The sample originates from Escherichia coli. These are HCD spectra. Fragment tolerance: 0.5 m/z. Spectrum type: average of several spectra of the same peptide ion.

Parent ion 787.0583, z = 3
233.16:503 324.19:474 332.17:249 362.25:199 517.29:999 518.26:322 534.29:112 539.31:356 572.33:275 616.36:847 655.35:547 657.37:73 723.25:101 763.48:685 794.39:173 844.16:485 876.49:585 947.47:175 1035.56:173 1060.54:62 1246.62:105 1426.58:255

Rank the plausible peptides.
1) Q(pyro)VLFTTPYYDNSALFVGQQGK - 99%

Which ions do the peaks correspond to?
{"y3": 332.17, "y5": 517.29, "y6": 616.36, "y7": 763.48, "y8": 876.49, "y9": 947.47, "y13": 1426.58, "y15(2+)": 844.16, "b3": 324.19, "b5": 572.33, "y12-17": 1246.62, "b6-18": 655.35, "y5 M+1": 518.26}

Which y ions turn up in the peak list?
y3, y5, y6, y7, y8, y9, y13 and y15.

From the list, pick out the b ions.
b3 and b5.

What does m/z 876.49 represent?
That peak, m/z 876.49, is y8: the last 8 residues (LFVGQQGK), charge 1+.

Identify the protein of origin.
Putative ABC transporter arginine-binding protein 2 (artI, P30859), residues 97 to 117.